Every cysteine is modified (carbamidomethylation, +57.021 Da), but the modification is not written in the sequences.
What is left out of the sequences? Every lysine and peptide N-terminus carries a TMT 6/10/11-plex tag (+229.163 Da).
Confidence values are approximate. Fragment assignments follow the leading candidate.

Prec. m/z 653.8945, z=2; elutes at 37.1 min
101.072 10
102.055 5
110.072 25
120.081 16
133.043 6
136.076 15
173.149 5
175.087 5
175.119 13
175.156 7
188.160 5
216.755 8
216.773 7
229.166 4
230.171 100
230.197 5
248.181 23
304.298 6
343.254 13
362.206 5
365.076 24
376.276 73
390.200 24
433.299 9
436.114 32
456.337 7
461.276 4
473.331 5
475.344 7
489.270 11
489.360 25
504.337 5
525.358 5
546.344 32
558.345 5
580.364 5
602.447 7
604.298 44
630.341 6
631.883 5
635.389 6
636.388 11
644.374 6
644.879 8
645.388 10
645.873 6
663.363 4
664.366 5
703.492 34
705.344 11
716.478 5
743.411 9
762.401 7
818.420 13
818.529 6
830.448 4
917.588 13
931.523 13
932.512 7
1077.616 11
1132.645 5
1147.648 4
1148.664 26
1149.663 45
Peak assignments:
376.276: y1
489.360: y2
602.447: y3
703.492: y4
917.588: y6
390.200: b1
489.270: b2
604.298: b3
705.344: b4
818.420: b5
931.523: b6
362.206: a1
461.276: a2
645.388: p-NH3++
133.043: C(cam) immonium
230.171: whole tag
Sequence: CVDTILK (low, 50%) / CVDTLLK (low, 50%)
Mass alone cannot separate the I and L versions.

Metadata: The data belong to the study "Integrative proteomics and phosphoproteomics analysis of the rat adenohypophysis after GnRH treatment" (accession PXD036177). Species sampled: Rattus norvegicus. Sample details: material: adenohypophysis; multiplexed conditions: negative control and GnRH (gonadorelin) treated. Proteins were proteolysed with trypsin. MS2 spectra: HCD, acquired on Q Exactive HF.